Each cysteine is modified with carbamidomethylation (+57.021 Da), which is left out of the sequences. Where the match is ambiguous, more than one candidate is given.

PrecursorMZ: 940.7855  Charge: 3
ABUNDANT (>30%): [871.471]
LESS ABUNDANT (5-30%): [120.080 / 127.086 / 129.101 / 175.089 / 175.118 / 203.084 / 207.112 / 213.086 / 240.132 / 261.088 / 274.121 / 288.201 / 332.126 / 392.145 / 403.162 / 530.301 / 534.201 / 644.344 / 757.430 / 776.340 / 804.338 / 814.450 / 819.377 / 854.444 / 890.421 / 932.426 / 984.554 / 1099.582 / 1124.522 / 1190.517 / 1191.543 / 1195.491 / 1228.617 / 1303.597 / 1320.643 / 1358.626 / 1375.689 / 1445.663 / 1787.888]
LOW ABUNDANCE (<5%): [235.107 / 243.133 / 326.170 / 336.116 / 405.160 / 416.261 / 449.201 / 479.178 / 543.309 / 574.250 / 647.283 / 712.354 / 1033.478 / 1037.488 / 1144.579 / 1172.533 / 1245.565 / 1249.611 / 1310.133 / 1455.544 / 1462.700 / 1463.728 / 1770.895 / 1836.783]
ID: AMAMEIEEKPDISFEDIGGLNNQIR
P(correct): 99%
Modified residues: none
Chemical formula: C120H194N32O42S2
Calculated mass: 2819.3470 Da
Precursor error: -4.4 ppm
Matched intensity: 71%
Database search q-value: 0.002
Species: Methanococcus maripaludis
Measured neutral mass: 2819.335 Da
Peak labels:
ion	m/z
imm. F	120.080
a_2	175.089
y_1	175.118
b_2	203.084
int. SF-CO	207.112
int. PD	213.086
int. SF	235.107
int. EI	243.133
int. ME	261.088
b_3	274.121
y_2	288.201
int. PDI	326.170
int. AME	332.126
int. FED	392.145
b_4	405.160
y_3	416.261
int. SFED	479.178
y_4	530.301
b_5	534.201
y_5	644.344
b_6	647.283
y_6	757.430
y_7	814.450
y_8-NH3	854.444
y_8	871.471
y_9	984.554
b_9	1033.478
y_10	1099.582
y_11	1228.617
b_12	1358.626
y_12	1375.689
b_13	1445.663
y_16	1787.888
b_16	1836.783

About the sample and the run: The sample material stems from Methanococcus maripaludis. Conditions of this sample: material: Strep-Tactin affinity-purified protein complexes. Proteins were digested with trypsin. Analysis was carried out on Orbitrap Fusion Lumos.